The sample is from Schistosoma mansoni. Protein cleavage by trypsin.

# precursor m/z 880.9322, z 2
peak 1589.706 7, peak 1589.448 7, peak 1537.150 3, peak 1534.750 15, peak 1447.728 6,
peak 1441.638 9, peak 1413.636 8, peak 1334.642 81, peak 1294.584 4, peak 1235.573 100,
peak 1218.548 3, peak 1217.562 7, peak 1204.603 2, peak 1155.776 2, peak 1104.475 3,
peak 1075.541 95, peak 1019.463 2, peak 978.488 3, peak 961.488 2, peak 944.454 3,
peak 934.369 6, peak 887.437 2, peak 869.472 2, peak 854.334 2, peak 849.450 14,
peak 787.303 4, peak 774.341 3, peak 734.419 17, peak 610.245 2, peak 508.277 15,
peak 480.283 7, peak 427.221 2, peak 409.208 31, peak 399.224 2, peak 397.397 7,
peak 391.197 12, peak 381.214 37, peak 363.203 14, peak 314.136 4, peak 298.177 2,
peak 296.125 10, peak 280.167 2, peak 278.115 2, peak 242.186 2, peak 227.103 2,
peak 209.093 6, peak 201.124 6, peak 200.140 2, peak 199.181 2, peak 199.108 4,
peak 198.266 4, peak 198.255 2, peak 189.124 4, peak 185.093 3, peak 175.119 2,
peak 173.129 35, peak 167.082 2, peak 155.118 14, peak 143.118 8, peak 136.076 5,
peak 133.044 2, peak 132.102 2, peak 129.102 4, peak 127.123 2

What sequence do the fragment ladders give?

Precursor m/z 880.9322, charge 2+, neutral mass 1759.850 Da.

The y-ion series, read from the C-terminus, with a start of 19.018 (water plus a proton):
y1 132.102: +113.084 = L/I
y2 189.124: +57.022 = G
y? 734.419: +545.295 = a gap that this step does not resolve
y? 849.450: +115.031 = D
y? 978.488: +129.038 = E
y? 1075.541: +97.053 = P
y? 1235.573: +160.032 = C(+57.02)
y? 1334.642: +99.069 = V
y? 1447.728: +113.086 = L/I
y? 1534.750: +87.022 = S
Beyond the last y ion, up to the whole peptide (MH+): 226.11 = a gap that could be E + P

b series | from N-terminus | start H+ (1.007):
b2 227.103: +226.096 = a gap that could be E + P
b3 314.136: +87.033 = S
b4 427.221: +113.085 = L/I

These singly charged ions give only part of the sequence: {226.096}SLVC(cam)PED{545.295}GL. L is written for L/I.

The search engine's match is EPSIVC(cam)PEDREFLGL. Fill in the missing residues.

226.096: EP, 226.095 by calculation
545.295: REFL, 545.296 by calculation
The whole peptide comes to 1759.845 Da, against 1759.850 measured.

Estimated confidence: 99%
Ions assigned: 132.10 = y1, 133.04 = imm(C(cam)), 167.08 = internal PS-H2O, 173.13 = internal SI-CO, 185.09 = internal PS, 189.12 = y2, 199.11 = a2, 201.12 = internal SI, 209.09 = b2-H2O, 227.10 = b2, 280.17 = internal PSI-H2O, 296.13 = b3-H2O, 298.18 = internal PSI, 314.14 = b3, 399.22 = a4, 409.21 = b4-H2O, 427.22 = b4, 508.28 = b5-H2O, 734.42 = y6, 774.34 = internal PEDREF, 849.45 = y7, 978.49 = y8, 1075.54 = y9, 1217.56 = y10-H2O, 1218.55 = y10-NH3, 1235.57 = y10, 1294.58 = b11-H2O, 1334.64 = y11, 1441.64 = b12-H2O, 1447.73 = y12, 1534.75 = y13